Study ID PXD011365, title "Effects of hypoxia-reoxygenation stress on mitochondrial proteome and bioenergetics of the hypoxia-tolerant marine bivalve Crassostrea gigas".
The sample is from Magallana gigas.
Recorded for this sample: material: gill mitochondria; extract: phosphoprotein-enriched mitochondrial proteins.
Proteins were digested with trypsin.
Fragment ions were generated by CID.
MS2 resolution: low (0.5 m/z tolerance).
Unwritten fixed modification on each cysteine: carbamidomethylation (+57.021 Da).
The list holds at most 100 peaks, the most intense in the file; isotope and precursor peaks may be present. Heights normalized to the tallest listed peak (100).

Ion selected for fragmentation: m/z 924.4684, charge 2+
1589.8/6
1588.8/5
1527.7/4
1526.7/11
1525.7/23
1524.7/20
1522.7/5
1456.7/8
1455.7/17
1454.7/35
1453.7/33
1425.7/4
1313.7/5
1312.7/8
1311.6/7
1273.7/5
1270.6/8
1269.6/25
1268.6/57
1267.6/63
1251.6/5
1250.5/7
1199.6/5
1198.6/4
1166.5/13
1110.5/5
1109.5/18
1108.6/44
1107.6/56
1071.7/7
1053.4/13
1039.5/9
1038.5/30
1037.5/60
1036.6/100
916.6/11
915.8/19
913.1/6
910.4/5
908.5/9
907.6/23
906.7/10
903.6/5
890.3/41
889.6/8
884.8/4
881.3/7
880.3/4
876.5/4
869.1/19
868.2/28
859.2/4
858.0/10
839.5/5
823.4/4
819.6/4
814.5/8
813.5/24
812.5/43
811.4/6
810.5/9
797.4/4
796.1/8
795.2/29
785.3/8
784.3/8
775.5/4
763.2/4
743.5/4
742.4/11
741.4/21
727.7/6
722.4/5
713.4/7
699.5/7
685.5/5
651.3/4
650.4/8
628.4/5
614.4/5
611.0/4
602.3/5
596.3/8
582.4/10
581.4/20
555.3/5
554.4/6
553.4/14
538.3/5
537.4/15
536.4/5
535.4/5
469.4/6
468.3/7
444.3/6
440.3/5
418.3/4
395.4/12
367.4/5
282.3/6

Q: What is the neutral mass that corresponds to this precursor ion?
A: From (m/z − 1.00728) × 2 we get 1846.922 Da.

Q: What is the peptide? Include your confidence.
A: LPIAWCAPECINYLK
Confidence in the match: 0.90
Alternatives: -

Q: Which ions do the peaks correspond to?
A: 367.4 a4, 395.4 b4, 537.4 y4, 538.3 y4 iso1, 553.4 a5, 581.4 b5, 582.4 b5 iso1, 650.4 y5, 651.3 y5 iso1, 713.4 a6, 741.4 b6, 742.4 b6 iso1, 810.5 y6, 811.4 y6 iso1, 812.5 b7, 813.5 b7 iso1, 868.2 y14 2+, 915.8 prec-H2O 2+, 1036.6 y8, 1037.5 y8 iso1, 1107.6 y9, 1108.6 y9 iso1, 1198.6 b10, 1250.5 y10-NH3, 1251.6 y10-NH3 iso1, 1267.6 y10, 1268.6 y10 iso1, 1311.6 b11, 1425.7 b12, 1453.7 y11, 1454.7 y11 iso1, 1524.7 y12, 1525.7 y12 iso1, 1588.8 b13, 1589.8 b13 iso1

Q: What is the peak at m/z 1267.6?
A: m/z 1267.6 is y10: the last 10 residues (CAPECINYLK), charge 1+.

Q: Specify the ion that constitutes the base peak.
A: The signal at m/z 1036.6 is annotated y8: the last 8 residues (PECINYLK), charge 1+.